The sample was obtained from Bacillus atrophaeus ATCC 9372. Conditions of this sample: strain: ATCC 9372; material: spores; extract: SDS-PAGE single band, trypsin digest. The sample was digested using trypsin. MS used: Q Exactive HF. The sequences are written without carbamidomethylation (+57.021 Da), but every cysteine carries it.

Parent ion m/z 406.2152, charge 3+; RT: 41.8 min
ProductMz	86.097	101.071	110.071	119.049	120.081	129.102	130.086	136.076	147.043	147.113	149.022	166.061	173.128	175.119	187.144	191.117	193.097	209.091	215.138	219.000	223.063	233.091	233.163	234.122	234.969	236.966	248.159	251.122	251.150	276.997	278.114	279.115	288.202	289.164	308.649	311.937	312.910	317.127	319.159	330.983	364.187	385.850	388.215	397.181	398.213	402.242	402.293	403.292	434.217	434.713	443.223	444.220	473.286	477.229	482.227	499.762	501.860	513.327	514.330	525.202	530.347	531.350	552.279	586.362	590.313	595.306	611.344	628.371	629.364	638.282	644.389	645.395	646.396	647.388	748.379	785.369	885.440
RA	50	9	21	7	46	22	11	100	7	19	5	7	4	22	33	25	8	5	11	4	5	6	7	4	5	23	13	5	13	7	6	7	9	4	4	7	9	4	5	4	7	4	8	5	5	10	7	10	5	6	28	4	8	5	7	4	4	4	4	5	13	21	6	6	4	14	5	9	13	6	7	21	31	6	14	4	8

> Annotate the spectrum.
  86.097 immonium L/I
  110.071 immonium H
  120.081 immonium F
  129.102 y(1)-18
  130.086 y(1)-17
  147.113 y(1)
  191.117 a(2)
  248.159 y(2)
  434.217 y(8)-18^2
  434.713 y(8)-17^2
  443.223 y(8)^2
  499.762 y(9)^2
  590.313 y(5)
  748.379 y(7)
  885.440 y(8)

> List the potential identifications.
AFIHGTNDITK
Probability: 0.99